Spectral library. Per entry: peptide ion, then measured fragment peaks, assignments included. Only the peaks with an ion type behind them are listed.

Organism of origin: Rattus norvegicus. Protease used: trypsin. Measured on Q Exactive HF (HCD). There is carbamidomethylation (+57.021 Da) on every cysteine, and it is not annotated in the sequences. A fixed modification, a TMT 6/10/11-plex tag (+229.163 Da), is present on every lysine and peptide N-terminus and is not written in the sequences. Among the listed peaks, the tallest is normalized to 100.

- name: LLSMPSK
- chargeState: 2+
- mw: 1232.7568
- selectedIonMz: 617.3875
M/Z	Abundance [%]	Ion
230.171	100.0	tag ion
315.259	12.7	a1+
343.255	29.8	b1+
376.276	62.5	y1+
456.339	18.8	b2+
463.311	8.9	y2+
543.374	18.9	b3+
560.360	42.8	y3+
608.379	7.6	precursor-H2O++
646.416	5.7	a4+
656.403	6.2	b4-H2O+
674.414	13.7	b4+
691.407	12.3	y4+
778.433	17.5	y5+
891.518	17.4	y6+
Confidence: 0.99

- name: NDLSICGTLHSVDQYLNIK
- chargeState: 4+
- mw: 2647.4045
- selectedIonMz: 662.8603
M/Z	Abundance [%]	Ion
101.071	8.8	imm. Q
110.072	15.8	imm. H
133.043	6.9	imm. C(cam)
136.076	84.7	imm. Y
200.140	7.8	internal LN-CO
228.135	7.2	internal LN
230.171	20.2	tag ion
376.276	100.0	y1+
459.240	8.3	b2+
489.361	43.3	y2+
586.377	18.4	y3-NH3+
603.404	77.1	y3+
641.349	9.8	b4-H2O+
659.358	17.7	b4+
670.846	12.1	b10++
699.465	7.4	y4-NH3+
705.363	4.7	b11-H2O++
714.367	14.9	b11++
716.486	14.4	y4+
754.890	11.0	b12-H2O++
763.898	6.9	b12++
772.440	12.7	b5+
821.410	38.6	b13++
885.439	60.6	b14++
966.976	16.3	b15++
1080.536	3.5	b17++
1090.533	4.6	b8+
1203.633	9.8	b9+
Confidence: 0.99

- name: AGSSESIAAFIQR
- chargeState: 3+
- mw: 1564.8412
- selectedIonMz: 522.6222
M/Z	Abundance [%]	Ion
102.056	19.0	imm. E
120.081	44.7	imm. F
175.119	25.4	y1+
230.171	100.0	tag ion
286.151	11.3	y2-NH3+
290.150	7.2	internal AAF
303.177	9.6	y2+
416.264	17.6	y3+
445.262	14.3	b3+
532.295	17.5	b4+
563.329	33.8	y4+
633.337	6.8	y12++
634.369	55.1	y5+
661.332	36.3	b5+
705.407	82.0	y6+
720.379	8.5	a6+
730.359	53.9	b6-H2O+
748.368	79.5	b6+
818.487	6.4	y7+
Confidence: 0.99

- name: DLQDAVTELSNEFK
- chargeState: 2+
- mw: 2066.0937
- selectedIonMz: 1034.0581
M/Z	Abundance [%]	Ion
230.171	57.1	tag ion
345.197	31.4	b1+
376.274	59.2	y1+
458.283	35.5	b2+
523.346	39.9	y2+
586.342	25.4	b3+
652.381	22.0	y3+
701.369	100.0	b4+
772.411	41.6	b5+
853.470	32.9	y5+
871.477	46.3	b6+
966.543	32.5	y6+
1025.051	28.5	precursor-H2O++
1025.526	73.1	precursor-NH3++
1101.554	30.7	b8+
1196.634	46.0	y8+
1197.619	22.0	b9-NH3+
1214.653	21.3	b9+
1295.724	17.2	y9+
1366.735	36.4	y10+
1544.788	22.4	b12+
Confidence: 0.99

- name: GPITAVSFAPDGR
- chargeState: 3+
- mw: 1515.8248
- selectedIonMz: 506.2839
M/Z	Abundance [%]	Ion
120.081	100.0	imm. F
158.093	11.1	y1-NH3+
175.119	44.0	y1+
207.113	23.0	internal SF-CO
222.614	13.2	y4++
230.171	50.7	tag ion
232.141	93.8	y2+
235.108	14.8	internal SF
287.191	9.6	b1+
427.190	13.4	y4-NH3+
444.221	59.2	y4+
469.338	9.1	a3+
497.330	25.2	b3+
515.258	42.7	y5+
580.367	47.7	b4-H2O+
598.377	60.5	b4+
641.419	11.1	a5+
651.405	9.8	b5-H2O+
662.324	40.0	y6+
669.415	96.5	b5+
749.357	67.3	y7+
768.486	16.6	b6+
837.511	21.0	b7-H2O+
848.427	13.0	y8+
855.521	11.0	b7+
Confidence: 0.99

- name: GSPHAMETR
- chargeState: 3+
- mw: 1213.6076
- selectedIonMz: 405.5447
M/Z	Abundance [%]	Ion
102.056	2.8	imm. E
110.072	100.0	imm. H
112.087	3.2	imm. R-NH3
158.093	5.2	y1-NH3+
175.119	14.7	y1+
230.171	11.1	tag ion
276.168	5.2	y2+
304.672	3.6	b4++
536.242	6.1	y4+
607.284	9.8	y5+
Confidence: 0.90